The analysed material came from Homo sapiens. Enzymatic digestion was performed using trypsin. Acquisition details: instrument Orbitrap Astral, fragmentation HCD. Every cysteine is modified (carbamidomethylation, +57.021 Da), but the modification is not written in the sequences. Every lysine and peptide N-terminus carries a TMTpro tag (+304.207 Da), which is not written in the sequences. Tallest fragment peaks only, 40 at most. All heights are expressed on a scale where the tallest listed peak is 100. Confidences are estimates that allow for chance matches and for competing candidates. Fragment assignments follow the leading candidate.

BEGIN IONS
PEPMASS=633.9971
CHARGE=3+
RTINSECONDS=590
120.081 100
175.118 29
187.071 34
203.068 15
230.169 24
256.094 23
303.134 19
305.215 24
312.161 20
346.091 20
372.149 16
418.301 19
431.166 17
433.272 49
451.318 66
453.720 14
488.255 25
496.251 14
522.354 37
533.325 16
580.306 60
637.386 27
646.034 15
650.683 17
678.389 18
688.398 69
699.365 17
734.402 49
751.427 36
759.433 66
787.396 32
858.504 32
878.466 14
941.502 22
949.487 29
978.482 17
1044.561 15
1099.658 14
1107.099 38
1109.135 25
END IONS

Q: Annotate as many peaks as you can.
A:
y1 +R 175.118
y6 688.398
y7 +A 759.433
y8 +V 858.504
y10 +GE 1044.561
b1 +Q 433.272
b2 +M(+15.99) 580.306
b6-CH4SO 978.482
imm. F 120.081
cleaved tag 305.215

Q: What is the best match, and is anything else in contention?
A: QM(+15.99)FEGEVASLEALR
Chance of being right: 99%
Alternative assignments: none in contention

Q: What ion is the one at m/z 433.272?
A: That's b1 at m/z 433.272, in other words the first residue (Q), charge 1+.

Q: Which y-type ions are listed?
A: y1, y6, y7, y8 and y10.

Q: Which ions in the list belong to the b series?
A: b1 and b2.